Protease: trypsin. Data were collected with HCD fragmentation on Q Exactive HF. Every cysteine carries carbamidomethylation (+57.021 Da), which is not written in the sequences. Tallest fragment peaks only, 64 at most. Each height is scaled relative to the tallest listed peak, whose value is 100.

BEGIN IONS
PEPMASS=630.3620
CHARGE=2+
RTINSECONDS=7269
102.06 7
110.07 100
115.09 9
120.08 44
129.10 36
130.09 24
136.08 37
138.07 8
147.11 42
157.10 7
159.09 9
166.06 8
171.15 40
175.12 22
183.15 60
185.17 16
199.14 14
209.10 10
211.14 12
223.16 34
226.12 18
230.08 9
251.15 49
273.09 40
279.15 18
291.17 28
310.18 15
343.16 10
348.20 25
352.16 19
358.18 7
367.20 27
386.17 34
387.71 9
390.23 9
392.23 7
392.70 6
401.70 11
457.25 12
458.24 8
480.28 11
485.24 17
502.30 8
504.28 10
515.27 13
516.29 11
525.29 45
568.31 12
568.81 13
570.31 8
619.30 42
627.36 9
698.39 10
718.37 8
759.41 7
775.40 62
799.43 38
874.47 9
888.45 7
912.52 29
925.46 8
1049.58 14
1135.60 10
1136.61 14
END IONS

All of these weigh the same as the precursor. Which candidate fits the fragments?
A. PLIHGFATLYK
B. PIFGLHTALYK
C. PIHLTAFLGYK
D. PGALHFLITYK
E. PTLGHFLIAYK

C
Matched b and y fragment ions: 6 for A, 5 for B, 12 for C, 3 for D and 2 for E.

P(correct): 0.99
Peak assignments:
ion	m/z
H immonium	110.07
F immonium	120.08
y1-18	129.10
y1-17	130.09
Y immonium	136.08
y1	147.11
a2	183.15
b2	211.14
internal-IH-28	223.16
internal-IH	251.15
y2	310.18
b3	348.20
y3	367.20
y4	480.28
y9-18^2	516.29
y9^2	525.29
y5	627.36
y6	698.39
y7	799.43
y8	912.52
y9	1049.58